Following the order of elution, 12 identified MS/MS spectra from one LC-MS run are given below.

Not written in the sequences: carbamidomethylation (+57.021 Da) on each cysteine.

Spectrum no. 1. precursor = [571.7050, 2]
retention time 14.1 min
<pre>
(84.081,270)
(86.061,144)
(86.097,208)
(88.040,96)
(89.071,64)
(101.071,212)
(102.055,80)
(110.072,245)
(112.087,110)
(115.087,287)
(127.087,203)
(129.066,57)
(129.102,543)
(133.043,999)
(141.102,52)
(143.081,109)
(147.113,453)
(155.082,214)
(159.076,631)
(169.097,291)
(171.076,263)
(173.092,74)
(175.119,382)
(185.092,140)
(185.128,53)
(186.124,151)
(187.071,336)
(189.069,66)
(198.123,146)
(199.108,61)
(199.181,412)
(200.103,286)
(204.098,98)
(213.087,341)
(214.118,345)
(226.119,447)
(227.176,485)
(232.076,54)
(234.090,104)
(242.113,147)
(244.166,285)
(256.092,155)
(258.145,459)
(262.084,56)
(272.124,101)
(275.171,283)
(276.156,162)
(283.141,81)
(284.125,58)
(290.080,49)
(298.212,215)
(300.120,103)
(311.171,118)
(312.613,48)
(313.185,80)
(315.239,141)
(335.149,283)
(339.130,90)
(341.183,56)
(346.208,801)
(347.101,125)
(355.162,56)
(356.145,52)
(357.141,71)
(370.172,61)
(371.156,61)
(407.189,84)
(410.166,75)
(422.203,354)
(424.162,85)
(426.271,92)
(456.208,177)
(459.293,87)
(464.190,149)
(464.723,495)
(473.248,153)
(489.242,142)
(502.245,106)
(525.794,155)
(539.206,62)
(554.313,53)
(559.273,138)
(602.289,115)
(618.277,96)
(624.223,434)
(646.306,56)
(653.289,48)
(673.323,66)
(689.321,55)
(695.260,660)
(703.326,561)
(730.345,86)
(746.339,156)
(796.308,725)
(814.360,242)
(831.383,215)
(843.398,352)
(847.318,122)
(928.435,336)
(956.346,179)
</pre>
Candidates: {"DACTACECR": "99%"}
Error: +0.3 ppm
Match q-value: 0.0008
Taxon: Canis lupus
Fragment matches: 175.119 y1, 335.149 y2, 464.190 y3, 624.223 y4, 312.613 y4^2+, 695.260 y5, 796.308 y6, 956.346 y7, 187.071 b2, 347.101 b3, 339.130 y5-H2O^2+, 88.040 a1, 159.076 a2, 102.055 immonium E, 112.087 immonium R-NH3, 133.043 immonium C(cam)
Further peaks fit a co-eluting peptide: VNPQGSGPEEK [z=2] - 147.113 y1, 214.118 b2, 276.156 y2, 311.171 b3, 559.273 y5, 646.306 y6, 703.326 y7, 831.383 y8, 928.435 y9

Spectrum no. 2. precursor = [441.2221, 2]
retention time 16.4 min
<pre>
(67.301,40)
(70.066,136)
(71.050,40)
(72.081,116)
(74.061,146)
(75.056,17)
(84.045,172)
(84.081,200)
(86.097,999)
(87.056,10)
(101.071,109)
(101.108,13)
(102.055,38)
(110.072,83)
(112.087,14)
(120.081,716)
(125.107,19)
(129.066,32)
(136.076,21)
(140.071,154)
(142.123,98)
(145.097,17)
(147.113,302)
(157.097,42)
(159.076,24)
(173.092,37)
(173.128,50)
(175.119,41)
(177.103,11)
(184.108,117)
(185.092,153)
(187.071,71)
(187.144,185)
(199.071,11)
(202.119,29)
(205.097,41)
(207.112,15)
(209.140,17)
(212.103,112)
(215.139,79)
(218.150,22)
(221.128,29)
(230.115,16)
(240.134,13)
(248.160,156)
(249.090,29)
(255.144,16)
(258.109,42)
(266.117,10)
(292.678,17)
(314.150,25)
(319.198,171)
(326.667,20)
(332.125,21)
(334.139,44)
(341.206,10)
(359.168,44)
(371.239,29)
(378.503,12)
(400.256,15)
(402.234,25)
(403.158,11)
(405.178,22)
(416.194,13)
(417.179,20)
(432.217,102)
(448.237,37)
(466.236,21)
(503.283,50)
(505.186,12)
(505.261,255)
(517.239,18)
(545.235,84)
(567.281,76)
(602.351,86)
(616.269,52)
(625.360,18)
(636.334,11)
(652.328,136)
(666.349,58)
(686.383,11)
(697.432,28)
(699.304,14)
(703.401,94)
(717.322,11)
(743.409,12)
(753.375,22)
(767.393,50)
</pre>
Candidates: {"QTFGEATK": "99%"}
Error: +0.7 ppm
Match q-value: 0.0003
Fragment matches: 147.113 y1, 248.160 y2, 319.198 y3, 448.237 y4, 505.261 y5, 652.328 y6, 326.667 y6^2+, 753.375 y7, 230.115 b2, 212.103 b2-H2O, 359.168 b3-H2O, 416.194 b4-H2O, 417.179 b4-NH3, 545.235 b5-H2O, 616.269 b6-H2O, 717.322 b7-H2O, 101.071 a1, 202.119 a2, 432.217 prec-H2O^2+, 258.109 int(GEA), 334.139 int(FGE), 405.178 int(FGEA), 74.061 immonium T, 84.045 immonium E-H2O, 84.081 immonium K-NH3, 101.108 immonium K, 102.055 immonium E, 120.081 immonium F

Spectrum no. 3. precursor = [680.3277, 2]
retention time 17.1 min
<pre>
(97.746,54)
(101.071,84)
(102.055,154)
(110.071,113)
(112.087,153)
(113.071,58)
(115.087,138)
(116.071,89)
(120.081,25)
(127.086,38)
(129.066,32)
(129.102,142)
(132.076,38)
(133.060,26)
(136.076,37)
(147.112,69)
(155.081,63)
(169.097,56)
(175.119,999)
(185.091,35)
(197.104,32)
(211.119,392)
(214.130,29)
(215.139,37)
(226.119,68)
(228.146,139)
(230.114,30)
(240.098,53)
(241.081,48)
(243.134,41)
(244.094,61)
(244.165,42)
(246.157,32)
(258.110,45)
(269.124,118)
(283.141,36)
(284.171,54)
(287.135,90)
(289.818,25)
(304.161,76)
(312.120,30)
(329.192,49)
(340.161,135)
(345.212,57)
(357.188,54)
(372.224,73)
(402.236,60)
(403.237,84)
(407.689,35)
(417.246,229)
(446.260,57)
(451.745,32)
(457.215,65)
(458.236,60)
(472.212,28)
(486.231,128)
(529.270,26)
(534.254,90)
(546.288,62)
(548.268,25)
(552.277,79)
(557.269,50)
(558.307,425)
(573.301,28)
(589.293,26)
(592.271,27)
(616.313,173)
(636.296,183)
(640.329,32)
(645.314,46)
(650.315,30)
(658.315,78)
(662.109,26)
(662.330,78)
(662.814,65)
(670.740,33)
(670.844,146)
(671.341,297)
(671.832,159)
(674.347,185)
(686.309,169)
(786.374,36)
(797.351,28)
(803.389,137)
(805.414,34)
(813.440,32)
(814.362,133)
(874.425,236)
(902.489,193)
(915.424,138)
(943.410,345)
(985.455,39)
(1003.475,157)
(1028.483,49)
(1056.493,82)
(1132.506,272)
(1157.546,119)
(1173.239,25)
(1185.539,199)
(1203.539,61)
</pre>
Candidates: {"AREEAEQELER": "99%"}
Error: -1.3 ppm
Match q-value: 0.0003
Taxon: Canis lupus
Fragment matches: 175.119 y1, 304.161 y2, 417.246 y3, 546.288 y4, 674.347 y5, 803.389 y6, 874.425 y7, 1003.475 y8, 1132.506 y9, 228.146 b2, 357.188 b3, 486.231 b4, 557.269 b5, 686.309 b6, 814.362 b7, 407.689 b7^2+, 943.410 b8, 472.212 b8^2+, 1056.493 b9, 1185.539 b10, 287.135 y2-NH3, 985.455 y8-H2O, 636.296 y10-NH3^2+, 211.119 b2-NH3, 340.161 b3-NH3, 329.192 a3, 458.236 a4, 529.270 a5, 658.315 a6, 786.374 a7, 1157.546 a10, 215.139 int(EL-CO), 230.114 int(EQ-CO), 240.098 int(EQ-H2O), 243.134 int(EL), 258.110 int(EQ), 101.071 immonium Q, 102.055 immonium E, 112.087 immonium R-NH3

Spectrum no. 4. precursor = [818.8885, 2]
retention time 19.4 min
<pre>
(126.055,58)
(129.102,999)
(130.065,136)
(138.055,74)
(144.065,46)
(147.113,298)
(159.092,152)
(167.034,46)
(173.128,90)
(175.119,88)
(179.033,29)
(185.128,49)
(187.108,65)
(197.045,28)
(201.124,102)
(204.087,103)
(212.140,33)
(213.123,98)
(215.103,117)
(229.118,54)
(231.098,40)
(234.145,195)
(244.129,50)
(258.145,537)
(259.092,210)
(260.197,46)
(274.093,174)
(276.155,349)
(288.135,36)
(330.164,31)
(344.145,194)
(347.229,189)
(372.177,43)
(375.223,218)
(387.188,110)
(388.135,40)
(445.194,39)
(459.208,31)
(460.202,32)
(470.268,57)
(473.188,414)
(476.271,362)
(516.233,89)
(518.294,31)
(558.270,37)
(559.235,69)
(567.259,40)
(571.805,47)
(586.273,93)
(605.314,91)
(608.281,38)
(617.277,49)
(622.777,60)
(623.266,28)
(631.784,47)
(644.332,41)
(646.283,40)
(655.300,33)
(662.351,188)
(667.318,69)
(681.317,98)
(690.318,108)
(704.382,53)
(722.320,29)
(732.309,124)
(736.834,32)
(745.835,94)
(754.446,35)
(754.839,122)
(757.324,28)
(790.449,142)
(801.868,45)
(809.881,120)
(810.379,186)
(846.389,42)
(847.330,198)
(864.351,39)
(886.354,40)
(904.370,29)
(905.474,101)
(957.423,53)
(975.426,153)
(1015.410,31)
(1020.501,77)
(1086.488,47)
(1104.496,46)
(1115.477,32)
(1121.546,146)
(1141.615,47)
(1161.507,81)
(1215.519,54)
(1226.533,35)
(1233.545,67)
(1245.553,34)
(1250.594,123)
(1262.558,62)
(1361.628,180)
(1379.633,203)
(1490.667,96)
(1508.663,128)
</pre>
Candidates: {"KEEETDDKWTVEK": "99%"}
Error: -0.2 ppm
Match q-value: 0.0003
Fragment matches: 147.113 y1, 276.155 y2, 375.223 y3, 476.271 y4, 662.351 y5, 790.449 y6, 905.474 y7, 1020.501 y8, 1121.546 y9, 1250.594 y10, 1379.633 y11, 690.318 y11^2+, 1508.663 y12, 754.839 y12^2+, 258.145 b2, 387.188 b3, 516.233 b4, 617.277 b5, 732.309 b6, 847.330 b7, 975.426 b8, 1161.507 b9, 1262.558 b10, 631.784 b10^2+, 1361.628 b11, 681.317 b11^2+, 1490.667 b12, 745.835 b12^2+, 129.102 y1-H2O, 644.332 y5-H2O, 957.423 b8-H2O, 622.777 b10-H2O^2+, 623.266 b10-NH3^2+, 736.834 b12-H2O^2+, 809.881 prec-H2O^2+, 810.379 prec-NH3^2+, 173.128 int(TV-CO), 201.124 int(TV), 229.118 int(VE), 231.098 int(ET), 244.129 int(DK), 259.092 int(EE), 288.135 int(WT), 330.164 int(TVE), 388.135 int(EEE), 460.202 int(TDDK), 159.092 immonium W

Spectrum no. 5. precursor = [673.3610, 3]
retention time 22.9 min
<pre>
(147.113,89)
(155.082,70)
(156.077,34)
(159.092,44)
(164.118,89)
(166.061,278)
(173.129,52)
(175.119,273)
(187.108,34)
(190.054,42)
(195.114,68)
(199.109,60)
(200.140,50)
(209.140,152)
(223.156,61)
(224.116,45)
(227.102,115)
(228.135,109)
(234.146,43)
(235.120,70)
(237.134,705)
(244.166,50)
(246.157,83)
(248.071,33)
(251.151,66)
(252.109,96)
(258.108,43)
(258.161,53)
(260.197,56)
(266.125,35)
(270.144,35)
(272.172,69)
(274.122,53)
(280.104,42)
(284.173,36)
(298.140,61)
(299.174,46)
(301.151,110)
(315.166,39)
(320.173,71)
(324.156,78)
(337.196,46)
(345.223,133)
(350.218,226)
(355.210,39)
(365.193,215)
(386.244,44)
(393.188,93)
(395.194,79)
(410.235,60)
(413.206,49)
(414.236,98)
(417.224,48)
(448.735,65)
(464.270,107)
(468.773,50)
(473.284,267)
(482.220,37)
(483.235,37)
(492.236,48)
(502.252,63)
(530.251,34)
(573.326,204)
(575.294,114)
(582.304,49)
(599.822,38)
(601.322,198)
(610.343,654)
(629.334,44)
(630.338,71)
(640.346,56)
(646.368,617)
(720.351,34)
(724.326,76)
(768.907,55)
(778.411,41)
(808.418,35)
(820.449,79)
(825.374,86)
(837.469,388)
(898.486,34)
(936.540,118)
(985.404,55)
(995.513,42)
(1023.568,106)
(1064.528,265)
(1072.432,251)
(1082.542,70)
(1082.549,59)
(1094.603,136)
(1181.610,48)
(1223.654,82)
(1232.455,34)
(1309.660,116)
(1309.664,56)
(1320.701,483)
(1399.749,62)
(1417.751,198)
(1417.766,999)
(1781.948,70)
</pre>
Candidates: {"VHINHPPEASVQVHQVAR": "99%"}
Error: +0.3 ppm
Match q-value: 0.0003
Fragment matches: 175.119 y1, 246.157 y2, 345.223 y3, 473.284 y4, 610.343 y5, 355.210 y6^2+, 837.469 y7, 936.540 y8, 468.773 y8^2+, 1023.568 y9, 1094.603 y10, 1223.654 y11, 1320.701 y12, 1417.751 y13, 1781.948 y16, 237.134 b2, 350.218 b3, 464.270 b4, 601.322 b5, 995.513 b9, 1082.542 b10, 1181.610 b11, 1309.664 b12, 820.449 y7-NH3, 1399.749 y13-H2O, 768.907 y14-H2O^2+, 778.411 b7-NH3, 1064.528 b10-H2O, 582.304 b11-H2O^2+, 209.140 a2, 573.326 a5, 187.108 int(SV), 195.114 int(PP), 199.109 int(PE-CO), 200.140 int(IN-CO), 223.156 int(HI-CO), 224.116 int(NH-CO), 227.102 int(PE), 228.135 int(IN), 235.120 int(HP), 251.151 int(HI), 252.109 int(NH), 266.125 int(HQ), 298.140 int(PEA), 299.174 int(QVA), 315.166 int(SVQ), 324.156 int(PPE), 365.193 int(HIN), 395.194 int(PPEA), 414.236 int(SVQV), 502.252 int(HINH)

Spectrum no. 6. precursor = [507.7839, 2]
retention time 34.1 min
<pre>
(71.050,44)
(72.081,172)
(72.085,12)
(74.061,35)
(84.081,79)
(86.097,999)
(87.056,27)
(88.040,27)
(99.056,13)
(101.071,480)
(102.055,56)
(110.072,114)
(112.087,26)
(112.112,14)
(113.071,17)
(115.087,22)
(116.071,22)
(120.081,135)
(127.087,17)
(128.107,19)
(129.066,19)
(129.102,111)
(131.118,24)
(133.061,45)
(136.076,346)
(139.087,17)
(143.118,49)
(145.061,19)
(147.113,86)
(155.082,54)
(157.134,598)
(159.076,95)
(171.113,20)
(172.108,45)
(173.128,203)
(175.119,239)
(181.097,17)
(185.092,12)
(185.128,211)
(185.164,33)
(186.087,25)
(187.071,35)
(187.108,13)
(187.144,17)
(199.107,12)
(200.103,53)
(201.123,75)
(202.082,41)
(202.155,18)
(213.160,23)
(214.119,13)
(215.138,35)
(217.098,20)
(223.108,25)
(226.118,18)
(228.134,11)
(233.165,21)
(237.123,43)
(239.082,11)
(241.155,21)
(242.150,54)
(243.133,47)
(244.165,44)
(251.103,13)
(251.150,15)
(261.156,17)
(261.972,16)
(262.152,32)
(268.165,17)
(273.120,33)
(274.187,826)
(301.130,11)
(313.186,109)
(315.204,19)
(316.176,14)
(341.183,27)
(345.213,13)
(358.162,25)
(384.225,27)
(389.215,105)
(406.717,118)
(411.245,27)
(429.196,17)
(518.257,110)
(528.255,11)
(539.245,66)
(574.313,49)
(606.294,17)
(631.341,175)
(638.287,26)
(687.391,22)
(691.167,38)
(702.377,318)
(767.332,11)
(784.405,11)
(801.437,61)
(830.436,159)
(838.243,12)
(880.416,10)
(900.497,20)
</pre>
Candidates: {"ALQALEDVR": "99%"}
Error: +2.6 ppm
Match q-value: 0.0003
Taxon: Canis lupus
Fragment matches: 175.119 y1, 274.187 y2, 389.215 y3, 518.257 y4, 631.341 y5, 316.176 y5^2+, 702.377 y6, 830.436 y7, 185.128 b2, 313.186 b3, 384.225 b4, 406.717 y7-H2O^2+, 157.134 a2, 172.108 int(QA-CO), 200.103 int(QA), 215.138 int(LE-CO), 242.150 int(LQ), 243.133 int(LE), 358.162 int(LED), 429.196 int(ALED), 72.081 immonium V, 86.097 immonium L/I, 88.040 immonium D, 101.071 immonium Q, 102.055 immonium E, 112.087 immonium R-NH3

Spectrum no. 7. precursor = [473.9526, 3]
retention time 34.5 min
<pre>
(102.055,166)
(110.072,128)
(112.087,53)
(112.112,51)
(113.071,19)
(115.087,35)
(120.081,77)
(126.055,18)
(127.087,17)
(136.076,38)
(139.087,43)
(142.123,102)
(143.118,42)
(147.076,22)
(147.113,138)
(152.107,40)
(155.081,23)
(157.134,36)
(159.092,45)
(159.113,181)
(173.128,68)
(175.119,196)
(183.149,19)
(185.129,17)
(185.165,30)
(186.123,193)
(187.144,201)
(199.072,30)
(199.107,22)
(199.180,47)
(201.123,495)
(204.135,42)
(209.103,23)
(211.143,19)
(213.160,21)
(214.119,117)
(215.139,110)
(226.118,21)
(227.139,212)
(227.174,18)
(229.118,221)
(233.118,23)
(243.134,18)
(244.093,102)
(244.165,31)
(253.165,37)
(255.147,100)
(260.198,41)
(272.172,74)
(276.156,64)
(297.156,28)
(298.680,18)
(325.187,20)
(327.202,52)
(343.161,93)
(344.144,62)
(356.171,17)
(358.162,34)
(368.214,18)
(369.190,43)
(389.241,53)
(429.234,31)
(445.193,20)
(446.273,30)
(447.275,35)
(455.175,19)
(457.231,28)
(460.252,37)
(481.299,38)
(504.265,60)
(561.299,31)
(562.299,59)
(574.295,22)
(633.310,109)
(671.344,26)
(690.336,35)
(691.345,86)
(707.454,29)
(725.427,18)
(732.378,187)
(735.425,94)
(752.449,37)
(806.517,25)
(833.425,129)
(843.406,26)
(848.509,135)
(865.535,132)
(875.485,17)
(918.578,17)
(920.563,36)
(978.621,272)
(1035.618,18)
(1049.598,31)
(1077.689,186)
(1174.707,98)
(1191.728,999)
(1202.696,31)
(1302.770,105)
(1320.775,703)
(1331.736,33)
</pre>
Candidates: {"VENVLIRPINPR": "99%"}
Error: +0.1 ppm
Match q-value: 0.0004
Fragment matches: 175.119 y1, 272.172 y2, 298.680 y5^2+, 752.449 y6, 865.535 y7, 978.621 y8, 1077.689 y9, 1191.728 y10, 1320.775 y11, 229.118 b2, 343.161 b3, 255.147 y2-NH3, 369.190 y3-NH3, 735.425 y6-NH3, 368.214 y6-NH3^2+, 848.509 y7-NH3, 481.299 y8-NH3^2+, 1174.707 y10-NH3, 1302.770 y11-H2O, 201.123 a2, 183.149 int(PI-CO), 185.165 int(VL-CO), 186.123 int(NV-CO), 199.180 int(LI-CO), 211.143 int(PI), 213.160 int(VL), 214.119 int(NV), 227.174 int(LI), 244.093 int(EN), 325.187 int(PIN), 327.202 int(NVL), 102.055 immonium E, 112.087 immonium R-NH3

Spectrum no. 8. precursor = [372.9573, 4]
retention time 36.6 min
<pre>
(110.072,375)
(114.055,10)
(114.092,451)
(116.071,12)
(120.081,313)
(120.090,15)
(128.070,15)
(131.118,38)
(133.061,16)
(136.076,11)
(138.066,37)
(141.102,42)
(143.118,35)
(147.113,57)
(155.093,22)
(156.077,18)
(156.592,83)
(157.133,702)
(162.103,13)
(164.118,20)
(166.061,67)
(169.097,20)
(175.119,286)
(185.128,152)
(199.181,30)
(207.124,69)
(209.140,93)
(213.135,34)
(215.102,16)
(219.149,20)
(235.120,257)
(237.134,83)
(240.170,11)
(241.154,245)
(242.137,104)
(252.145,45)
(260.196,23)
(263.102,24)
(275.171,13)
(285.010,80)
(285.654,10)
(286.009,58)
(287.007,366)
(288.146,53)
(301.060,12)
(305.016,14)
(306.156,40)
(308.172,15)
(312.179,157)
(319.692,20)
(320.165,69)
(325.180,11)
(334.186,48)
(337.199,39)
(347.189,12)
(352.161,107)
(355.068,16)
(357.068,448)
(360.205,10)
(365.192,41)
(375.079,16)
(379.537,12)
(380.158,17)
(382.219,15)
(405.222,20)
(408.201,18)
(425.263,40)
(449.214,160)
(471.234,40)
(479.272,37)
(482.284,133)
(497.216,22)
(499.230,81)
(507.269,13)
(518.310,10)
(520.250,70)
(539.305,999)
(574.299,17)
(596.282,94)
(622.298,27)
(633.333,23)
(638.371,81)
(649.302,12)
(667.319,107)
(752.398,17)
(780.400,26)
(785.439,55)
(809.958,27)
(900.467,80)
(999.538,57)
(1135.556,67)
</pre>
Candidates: {"ALAPHVDFVGGLHR": "99%"}
Error: +0.2 ppm
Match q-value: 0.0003
Taxon: Canis lupus
Fragment matches: 175.119 y1, 312.179 y2, 156.592 y2^2+, 425.263 y3, 213.135 y3^2+, 482.284 y4, 539.305 y5, 638.371 y6, 319.692 y6^2+, 785.439 y7, 900.467 y8, 999.538 y9, 379.537 y10^3+, 185.128 b2, 157.133 a2, 141.102 int(AP-CO), 169.097 int(AP), 207.124 int(PH-CO), 209.140 int(HV-CO), 215.102 int(VD), 235.120 int(PH), 237.134 int(HV), 263.102 int(DF), 306.156 int(APH), 308.172 int(GLH), 334.186 int(PHV), 352.161 int(HVD), 365.192 int(GGLH), 405.222 int(APHV), 449.214 int(PHVD), 499.230 int(HVDF), 596.282 int(PHVDF), 110.072 immonium H, 120.081 immonium F

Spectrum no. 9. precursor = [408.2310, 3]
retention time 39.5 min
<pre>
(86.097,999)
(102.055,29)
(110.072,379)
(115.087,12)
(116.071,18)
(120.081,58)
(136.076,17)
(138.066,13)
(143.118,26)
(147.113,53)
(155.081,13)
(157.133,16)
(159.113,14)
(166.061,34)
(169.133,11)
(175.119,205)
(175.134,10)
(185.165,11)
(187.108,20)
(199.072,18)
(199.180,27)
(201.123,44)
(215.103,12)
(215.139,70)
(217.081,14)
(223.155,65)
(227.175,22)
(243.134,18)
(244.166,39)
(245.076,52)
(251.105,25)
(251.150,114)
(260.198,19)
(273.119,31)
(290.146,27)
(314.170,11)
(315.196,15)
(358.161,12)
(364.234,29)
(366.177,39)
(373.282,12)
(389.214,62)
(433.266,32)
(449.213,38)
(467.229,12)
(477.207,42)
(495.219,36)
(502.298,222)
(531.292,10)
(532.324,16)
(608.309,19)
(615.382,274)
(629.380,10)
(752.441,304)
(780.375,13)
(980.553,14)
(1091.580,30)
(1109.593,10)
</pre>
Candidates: {"IEDIHLLVDR": "99%"}
Error: -0.5 ppm
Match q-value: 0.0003
Taxon: Canis lupus
Fragment matches: 175.119 y1, 290.146 y2, 389.214 y3, 502.298 y4, 615.382 y5, 752.441 y6, 433.266 y7^2+, 980.553 y8, 1109.593 y9, 243.134 b2, 358.161 b3, 608.309 b5, 273.119 y2-NH3, 1091.580 y9-H2O, 215.139 a2, 187.108 int(VD-CO), 199.180 int(LL-CO), 215.103 int(VD), 217.081 int(ED-CO), 223.155 int(IH-CO), 227.175 int(LL), 245.076 int(ED), 251.150 int(IH), 364.234 int(IHL), 366.177 int(DIH), 495.219 int(EDIH), 86.097 immonium L/I, 102.055 immonium E, 110.072 immonium H

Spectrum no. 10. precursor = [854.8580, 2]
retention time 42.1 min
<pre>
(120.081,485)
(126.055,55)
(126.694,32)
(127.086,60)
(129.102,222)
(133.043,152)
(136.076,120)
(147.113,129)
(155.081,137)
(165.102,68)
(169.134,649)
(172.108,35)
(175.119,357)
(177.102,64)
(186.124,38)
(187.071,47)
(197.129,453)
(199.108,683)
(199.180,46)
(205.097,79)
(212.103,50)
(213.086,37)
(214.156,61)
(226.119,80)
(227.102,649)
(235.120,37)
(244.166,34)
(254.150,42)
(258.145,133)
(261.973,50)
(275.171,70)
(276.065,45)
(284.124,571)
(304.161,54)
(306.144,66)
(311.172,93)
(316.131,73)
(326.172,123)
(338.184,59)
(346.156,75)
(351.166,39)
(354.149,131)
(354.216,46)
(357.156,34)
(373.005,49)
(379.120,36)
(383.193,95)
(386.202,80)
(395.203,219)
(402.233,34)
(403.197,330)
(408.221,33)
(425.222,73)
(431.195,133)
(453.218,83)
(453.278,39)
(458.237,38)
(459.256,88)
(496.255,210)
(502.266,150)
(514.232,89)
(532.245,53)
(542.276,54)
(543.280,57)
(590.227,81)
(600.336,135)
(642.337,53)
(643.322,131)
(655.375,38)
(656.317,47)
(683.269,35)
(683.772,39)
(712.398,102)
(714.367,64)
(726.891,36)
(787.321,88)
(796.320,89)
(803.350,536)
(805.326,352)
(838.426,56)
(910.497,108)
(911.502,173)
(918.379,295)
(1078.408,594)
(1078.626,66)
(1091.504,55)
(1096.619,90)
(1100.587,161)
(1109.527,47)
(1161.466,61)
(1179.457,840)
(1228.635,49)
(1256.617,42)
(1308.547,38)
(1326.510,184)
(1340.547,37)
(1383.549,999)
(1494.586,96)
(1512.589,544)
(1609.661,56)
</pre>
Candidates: {"VPEGFTCDCFTGYR": "99%"}
Error: -0.4 ppm
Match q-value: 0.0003
Taxon: Canis lupus
Fragment matches: 175.119 y1, 338.184 y2, 395.203 y3, 496.255 y4, 643.322 y5, 803.350 y6, 918.379 y7, 1078.408 y8, 1179.457 y9, 590.227 y9^2+, 1326.510 y10, 1383.549 y11, 1512.589 y12, 1609.661 y13, 805.326 y13^2+, 197.129 b2, 326.172 b3, 383.193 b4, 683.269 y11-H2O^2+, 683.772 y11-NH3^2+, 1494.586 y12-H2O, 796.320 y13-H2O^2+, 169.134 a2, 177.102 int(GF-CO), 187.071 int(EG), 199.108 int(PE-CO), 205.097 int(GF), 227.102 int(PE), 276.065 int(CD), 284.124 int(PEG), 306.144 int(GFT), 431.195 int(PEGF), 532.245 int(PEGFT), 120.081 immonium F, 133.043 immonium C(cam), 136.076 immonium Y

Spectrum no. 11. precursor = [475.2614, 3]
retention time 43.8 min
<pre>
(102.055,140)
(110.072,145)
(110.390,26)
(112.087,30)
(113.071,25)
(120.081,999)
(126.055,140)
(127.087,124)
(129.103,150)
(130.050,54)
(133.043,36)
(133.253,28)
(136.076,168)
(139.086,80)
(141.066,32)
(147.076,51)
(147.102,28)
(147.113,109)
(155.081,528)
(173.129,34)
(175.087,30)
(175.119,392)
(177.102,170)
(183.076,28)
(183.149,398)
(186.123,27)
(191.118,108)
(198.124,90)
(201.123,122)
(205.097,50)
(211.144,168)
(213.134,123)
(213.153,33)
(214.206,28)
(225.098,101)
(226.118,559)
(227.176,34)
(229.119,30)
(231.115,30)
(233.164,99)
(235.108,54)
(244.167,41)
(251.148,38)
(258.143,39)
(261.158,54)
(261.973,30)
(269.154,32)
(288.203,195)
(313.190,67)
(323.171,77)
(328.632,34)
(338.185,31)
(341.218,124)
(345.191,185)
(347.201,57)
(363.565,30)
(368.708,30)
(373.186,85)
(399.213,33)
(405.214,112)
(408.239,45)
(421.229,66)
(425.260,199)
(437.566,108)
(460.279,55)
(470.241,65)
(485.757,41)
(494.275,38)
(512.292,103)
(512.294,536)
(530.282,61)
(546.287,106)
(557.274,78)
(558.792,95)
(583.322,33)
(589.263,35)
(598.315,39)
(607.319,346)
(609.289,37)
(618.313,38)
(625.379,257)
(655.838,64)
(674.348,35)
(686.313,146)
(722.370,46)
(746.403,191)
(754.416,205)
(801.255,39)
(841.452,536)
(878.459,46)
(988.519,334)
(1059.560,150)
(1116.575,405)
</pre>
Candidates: {"IPPGAFSELSHLR": "99%"}
Error: +0.3 ppm
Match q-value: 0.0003
Taxon: Canis lupus
Fragment matches: 175.119 y1, 288.203 y2, 425.260 y3, 213.134 y3^2+, 512.294 y4, 625.379 y5, 313.190 y5^2+, 754.416 y6, 841.452 y7, 421.229 y7^2+, 988.519 y8, 1059.560 y9, 530.282 y9^2+, 1116.575 y10, 558.792 y10^2+, 607.319 y11^2+, 405.214 y11^3+, 655.838 y12^2+, 437.566 y12^3+, 211.144 b2, 583.322 b6, 408.239 y3-NH3, 368.708 y6-H2O^2+, 485.757 y8-H2O^2+, 598.315 y11-H2O^2+, 183.149 a2, 127.087 int(PG-CO), 155.081 int(PG), 173.129 int(LS-CO), 201.123 int(LS), 225.098 int(SH), 226.118 int(PGA), 235.108 int(FS), 251.148 int(HL), 323.171 int(PPGA), 338.185 int(LSH), 373.186 int(PGAF), 470.241 int(PPGAF), 557.274 int(PPGAFS), 589.263 int(PGAFSE), 102.055 immonium E, 110.072 immonium H, 112.087 immonium R-NH3, 120.081 immonium F

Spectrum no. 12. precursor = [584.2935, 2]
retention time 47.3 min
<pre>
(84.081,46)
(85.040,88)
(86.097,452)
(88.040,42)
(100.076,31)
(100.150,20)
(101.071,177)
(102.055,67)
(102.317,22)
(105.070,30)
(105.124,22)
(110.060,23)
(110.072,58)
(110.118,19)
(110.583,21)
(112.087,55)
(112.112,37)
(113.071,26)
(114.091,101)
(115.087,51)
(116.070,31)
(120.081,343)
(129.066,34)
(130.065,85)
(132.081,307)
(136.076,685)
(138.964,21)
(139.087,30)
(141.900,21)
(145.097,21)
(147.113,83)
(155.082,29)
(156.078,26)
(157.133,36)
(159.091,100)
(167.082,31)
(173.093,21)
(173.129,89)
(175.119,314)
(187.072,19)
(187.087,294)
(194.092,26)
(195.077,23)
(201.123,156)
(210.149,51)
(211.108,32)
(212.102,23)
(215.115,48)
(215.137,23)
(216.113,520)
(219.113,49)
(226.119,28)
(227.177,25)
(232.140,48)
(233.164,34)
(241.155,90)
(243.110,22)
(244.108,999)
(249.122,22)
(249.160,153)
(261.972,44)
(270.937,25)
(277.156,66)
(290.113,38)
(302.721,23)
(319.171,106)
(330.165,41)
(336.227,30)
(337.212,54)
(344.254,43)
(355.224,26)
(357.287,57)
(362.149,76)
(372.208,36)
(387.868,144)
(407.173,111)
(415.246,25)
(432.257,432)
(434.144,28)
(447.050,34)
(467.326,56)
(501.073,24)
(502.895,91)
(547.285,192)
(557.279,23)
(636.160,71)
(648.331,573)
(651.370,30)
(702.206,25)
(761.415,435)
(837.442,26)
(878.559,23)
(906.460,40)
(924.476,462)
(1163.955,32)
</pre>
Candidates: {"GWYLTDISGR": "99%"}
Error: +0.4 ppm
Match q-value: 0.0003
Fragment matches: 175.119 y1, 232.140 y2, 319.171 y3, 432.257 y4, 547.285 y5, 648.331 y6, 761.415 y7, 924.476 y8, 244.108 b2, 407.173 b3, 215.115 y2-NH3, 372.208 y7-H2O^2+, 906.460 y8-H2O, 216.113 a2, 173.129 int(IS-CO), 201.123 int(IS), 215.137 int(LT), 249.160 int(YL-CO), 277.156 int(YL), 330.165 int(LTD), 86.097 immonium L/I, 88.040 immonium D, 112.087 immonium R-NH3, 136.076 immonium Y, 159.091 immonium W

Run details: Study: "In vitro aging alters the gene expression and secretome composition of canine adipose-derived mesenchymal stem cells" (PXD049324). This sample is of Canis lupus familiaris origin. Experimental condition: strain: adipose-derived mesenchymal stem cells; material: secretome (conditioned culture medium); health: healthy donor; medium: serum-free DMEM low glucose, 48 h; extract: TCA/deoxycholate protein precipitation, trypsin digest. The digesting enzyme was trypsin. Data acquired on Q Exactive Plus.